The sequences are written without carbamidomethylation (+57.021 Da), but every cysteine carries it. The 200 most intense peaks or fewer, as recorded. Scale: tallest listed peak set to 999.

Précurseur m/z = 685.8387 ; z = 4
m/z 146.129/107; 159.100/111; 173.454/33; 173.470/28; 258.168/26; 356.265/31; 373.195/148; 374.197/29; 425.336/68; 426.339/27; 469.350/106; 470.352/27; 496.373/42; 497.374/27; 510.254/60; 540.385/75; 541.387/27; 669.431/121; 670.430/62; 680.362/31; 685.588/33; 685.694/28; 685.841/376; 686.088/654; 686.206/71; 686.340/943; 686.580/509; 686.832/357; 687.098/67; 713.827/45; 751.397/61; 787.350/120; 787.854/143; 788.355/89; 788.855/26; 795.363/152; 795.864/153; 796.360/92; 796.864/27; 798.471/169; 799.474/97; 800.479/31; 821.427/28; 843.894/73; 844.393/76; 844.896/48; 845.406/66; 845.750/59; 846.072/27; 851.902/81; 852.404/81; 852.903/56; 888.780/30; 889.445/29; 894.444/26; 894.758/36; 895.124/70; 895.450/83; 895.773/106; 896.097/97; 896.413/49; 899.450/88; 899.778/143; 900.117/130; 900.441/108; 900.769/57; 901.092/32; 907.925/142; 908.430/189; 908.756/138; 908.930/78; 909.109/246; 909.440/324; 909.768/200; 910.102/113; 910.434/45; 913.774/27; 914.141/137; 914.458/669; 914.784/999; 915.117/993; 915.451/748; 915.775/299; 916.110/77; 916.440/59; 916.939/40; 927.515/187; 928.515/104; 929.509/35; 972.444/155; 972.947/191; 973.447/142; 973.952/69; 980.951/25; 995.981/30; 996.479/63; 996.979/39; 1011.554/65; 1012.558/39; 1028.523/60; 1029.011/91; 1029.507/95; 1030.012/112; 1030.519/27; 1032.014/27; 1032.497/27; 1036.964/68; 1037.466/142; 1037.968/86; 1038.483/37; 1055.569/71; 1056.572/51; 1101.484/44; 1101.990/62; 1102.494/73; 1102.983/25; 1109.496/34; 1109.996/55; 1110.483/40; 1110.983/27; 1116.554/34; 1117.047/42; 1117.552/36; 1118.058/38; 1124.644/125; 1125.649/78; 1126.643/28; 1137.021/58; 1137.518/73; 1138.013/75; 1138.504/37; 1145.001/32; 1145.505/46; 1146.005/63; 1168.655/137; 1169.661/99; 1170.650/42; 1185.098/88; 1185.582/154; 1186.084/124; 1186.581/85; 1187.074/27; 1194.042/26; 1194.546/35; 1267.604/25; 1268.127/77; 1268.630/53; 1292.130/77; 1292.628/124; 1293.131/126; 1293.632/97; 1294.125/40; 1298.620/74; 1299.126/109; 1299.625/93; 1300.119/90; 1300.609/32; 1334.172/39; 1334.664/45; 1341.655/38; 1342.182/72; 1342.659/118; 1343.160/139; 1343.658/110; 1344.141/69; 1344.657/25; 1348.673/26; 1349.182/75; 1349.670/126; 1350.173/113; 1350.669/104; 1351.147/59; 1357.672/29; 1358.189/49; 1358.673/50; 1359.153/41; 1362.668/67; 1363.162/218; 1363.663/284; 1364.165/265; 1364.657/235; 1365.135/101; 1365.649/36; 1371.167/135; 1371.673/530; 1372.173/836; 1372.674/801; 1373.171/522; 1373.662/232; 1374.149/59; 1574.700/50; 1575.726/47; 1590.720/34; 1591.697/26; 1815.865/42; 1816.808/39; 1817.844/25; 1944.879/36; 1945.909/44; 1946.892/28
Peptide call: KLPIAEEEQIYPWDTCAAVHDVR [0.99]
Modified residues: only the fixed ones
Formula: C122H186N32O38S
Mass error: -2.5 ppm
Matched intensity: 28%
Bonds covered: 15 of 22
Protein's organism: Mus musculus
Order not fixed by the main ion series: L2-P3, Y11-C16, A18-V19
Fragment assignments: c1 (146.129), z1 (159.100), z2 (258.168), c3 (356.265), z3 (373.195), z3 iso1 (374.197), c4 (469.350), c4 iso1 (470.352), z4 (510.254), c5 (540.385), c5 iso1 (541.387), c6 (669.431), c6 iso1 (670.430), z6 (680.362), precursor 4+ (685.841), precursor 4+ iso1 (686.088), precursor 4+ iso2 (686.340), z7 (751.397), z13 2+ (787.350), z13 2+ iso1 (787.854), z13 2+ iso2 (788.355), z13 2+ iso3 (788.855), c7 (798.471), c7 iso1 (799.474), c7 iso2 (800.479), z14 2+ (843.894), z14 2+ iso1 (844.393), z14 2+ iso2 (844.896), c8 (927.515), c8 iso1 (928.515), z16 2+ (972.444), z16 2+ iso1 (972.947), z16 2+ iso2 (973.447), z16 2+ iso3 (973.952), c16 2+ (995.981), c16 2+ iso1 (996.479), c16 2+ iso2 (996.979), z17 2+ (1036.964), z17 2+ iso1 (1037.466), z17 2+ iso2 (1037.968), c9 (1055.569), c9 iso1 (1056.572), z18 2+ (1101.484), z18 2+ iso1 (1101.990), z18 2+ iso2 (1102.494), c19 2+ (1116.554), c19 2+ iso1 (1117.047), c19 2+ iso2 (1117.552), c19 2+ iso3 (1118.058), c10 (1168.655), c10 iso1 (1169.661), c22 2+ (1292.130), c22 2+ iso1 (1292.628), c22 2+ iso2 (1293.131), c22 2+ iso3 (1293.632), z22 2+ (1298.620), z22 2+ iso1 (1299.126), z22 2+ iso2 (1299.625), z22 2+ iso3 (1300.119), z13+H (1574.700), z16+H (1944.879)

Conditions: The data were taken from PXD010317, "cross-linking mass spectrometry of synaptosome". Derived from Mus musculus. Experimental condition: run type: fraction series; strain: C57BL/6; material: hippocampus; extract: synaptosome fraction; treatment: DSSO cross-linking; fraction: SCX fraction 18. The protease used was trypsin. Tandem mass spectra were obtained on LTQ Orbitrap Elite by means of ETD fragmentation.